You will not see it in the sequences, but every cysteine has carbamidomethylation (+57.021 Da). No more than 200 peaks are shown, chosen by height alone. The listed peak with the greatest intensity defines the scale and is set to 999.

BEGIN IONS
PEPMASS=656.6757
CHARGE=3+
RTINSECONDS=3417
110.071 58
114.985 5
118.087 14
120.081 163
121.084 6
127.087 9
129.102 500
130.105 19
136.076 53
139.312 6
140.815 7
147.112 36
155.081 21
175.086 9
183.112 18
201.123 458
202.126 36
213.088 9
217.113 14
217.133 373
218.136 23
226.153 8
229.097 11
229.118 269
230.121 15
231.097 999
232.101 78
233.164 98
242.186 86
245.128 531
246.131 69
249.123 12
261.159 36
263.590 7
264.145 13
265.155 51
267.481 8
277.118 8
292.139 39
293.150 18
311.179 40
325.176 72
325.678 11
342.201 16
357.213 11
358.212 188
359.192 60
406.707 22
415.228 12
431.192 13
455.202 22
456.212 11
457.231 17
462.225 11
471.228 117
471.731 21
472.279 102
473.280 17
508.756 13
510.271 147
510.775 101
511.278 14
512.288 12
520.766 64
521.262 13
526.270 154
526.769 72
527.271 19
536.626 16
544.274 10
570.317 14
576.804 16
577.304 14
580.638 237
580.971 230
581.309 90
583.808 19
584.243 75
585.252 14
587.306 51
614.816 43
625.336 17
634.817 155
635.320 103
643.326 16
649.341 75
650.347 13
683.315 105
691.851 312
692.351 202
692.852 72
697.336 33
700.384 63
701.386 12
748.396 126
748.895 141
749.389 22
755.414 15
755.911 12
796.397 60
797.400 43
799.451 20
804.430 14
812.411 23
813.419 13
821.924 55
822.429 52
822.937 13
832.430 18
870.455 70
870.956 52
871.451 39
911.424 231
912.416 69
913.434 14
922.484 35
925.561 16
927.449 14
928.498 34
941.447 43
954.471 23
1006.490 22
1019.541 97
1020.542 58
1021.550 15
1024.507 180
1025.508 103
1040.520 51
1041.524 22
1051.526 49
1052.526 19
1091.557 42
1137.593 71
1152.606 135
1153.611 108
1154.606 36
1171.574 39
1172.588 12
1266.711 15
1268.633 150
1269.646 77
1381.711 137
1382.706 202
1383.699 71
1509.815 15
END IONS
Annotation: 231.097 y2 +PN[+0.9840]; 359.192 y3 +K; 472.279 y4 +L; 587.306 y5 +D; 700.384 y6 +L; 799.451 y7 +V; 928.498 y8 +E; 1091.557 y9 +Y; 614.816 y10 2+ +H; 643.326 y11 2+ +G; 1382.706 y12 +P; 691.851 y12 2+; 748.396 y13 2+ +L; 821.924 y14 2+ +F; 870.455 y15 2+ +P; 580.638 y15 3+; 229.118 b2 +VE; 1040.520 b9; 520.766 b9 2+; 1268.633 b11 +EV; 634.817 b11 2+; 1381.711 b12 +L; 213.088 y2-H2O; 796.397 b14-H2O 2+; 201.123 a2; 127.087 int(PG-CO); 155.081 int(PG); 217.133 int(PF-CO); 226.153 int(KP); 233.164 int(FL-CO); 242.186 int(LK); 245.128 int(PF); 261.159 int(FL); 292.139 int(PGH); 342.201 int(EVL); 357.213 int(DLK); 358.212 int(PFL); 455.202 int(PGHY); 457.231 int(EVLD); 512.288 int(PFLPG); 584.243 int(PGHYE); 649.341 int(PFLPGH); 683.315 int(PGHYEV); 110.071 imm H; 120.081 imm F; 136.076 imm Y; 121.084 imm F isotope; 202.126 a2 isotope; 218.136 int(PF-CO) isotope; 230.121 b2 isotope; 232.101 y2 isotope; 246.131 int(PF) isotope; 473.280 y4 isotope; 521.262 b9 2+ isotope; 580.971 y15 3+ isotope; 581.309 y15 3+ 2nd isotope; 585.252 int(PGHYE) isotope; 635.320 b11 2+ isotope; 650.347 int(PFLPGH) isotope; 692.351 y12 2+ isotope; 692.852 y12 2+ 2nd isotope; 701.386 y6 isotope; 748.895 y13 2+ isotope; 822.429 y14 2+ isotope; 822.937 y14 2+ 2nd isotope; 870.956 y15 2+ isotope; 871.451 y15 2+ 2nd isotope; 1041.524 b9 isotope; 1269.646 b11 isotope; 1383.699 y12 isotope
Peptide matches: {"VEPFLPGHYEVLDLKPN[+0.9840]": 0.99}
Modifications: deamidation on N17; Elemental formula: C93H138N20O27; Monoisotopic mass: 1967.0040 Da; Precursor mass error: +0.6 ppm; Explained intensity: 69%; Protein: Asparagine synthetase [glutamine-hydrolyzing] (ASNS, P08243); Protein positions: 177-193; Observed mass: 1967.005 Da

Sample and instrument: This sample is of Homo sapiens origin. Frag. method: HCD.